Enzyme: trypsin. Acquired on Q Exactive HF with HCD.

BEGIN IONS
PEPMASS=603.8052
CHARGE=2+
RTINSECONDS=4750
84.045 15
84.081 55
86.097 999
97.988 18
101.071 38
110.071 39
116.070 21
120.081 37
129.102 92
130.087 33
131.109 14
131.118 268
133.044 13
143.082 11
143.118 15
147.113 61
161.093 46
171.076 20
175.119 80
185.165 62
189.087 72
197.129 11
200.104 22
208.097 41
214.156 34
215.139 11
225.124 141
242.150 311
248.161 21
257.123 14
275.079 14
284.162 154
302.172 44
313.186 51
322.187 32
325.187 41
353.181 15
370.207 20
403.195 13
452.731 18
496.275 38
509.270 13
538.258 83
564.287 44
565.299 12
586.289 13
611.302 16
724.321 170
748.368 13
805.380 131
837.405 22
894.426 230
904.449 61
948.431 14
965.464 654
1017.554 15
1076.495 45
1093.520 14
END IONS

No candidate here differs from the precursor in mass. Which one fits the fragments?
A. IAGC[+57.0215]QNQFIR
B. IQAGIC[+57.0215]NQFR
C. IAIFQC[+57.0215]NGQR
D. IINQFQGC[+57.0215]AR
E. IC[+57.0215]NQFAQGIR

B, sequence IQAGIC[+57.0215]NQFR.

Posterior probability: 99%
Peak assignments: 84.045 is Imm-Q-NH3, 86.097 is Imm-L/I, 101.071 is Imm-Q, 120.081 is Imm-F, 133.044 is Imm-C(cam), 175.119 is y1, 200.104 is internal QA, 214.156 is a2, 225.124 is b2-NH3, 242.150 is b2, 257.123 is internal QAG, 275.079 is internal C[+57.0215]N, 313.186 is b3, 322.187 is y2, 353.181 is b4-NH3, 370.207 is b4, 564.287 is y4, 724.321 is y5, 837.405 is y6, 894.426 is y7, 948.431 is y8-NH3, 965.464 is y8, 1076.495 is y9-NH3, 1093.520 is y9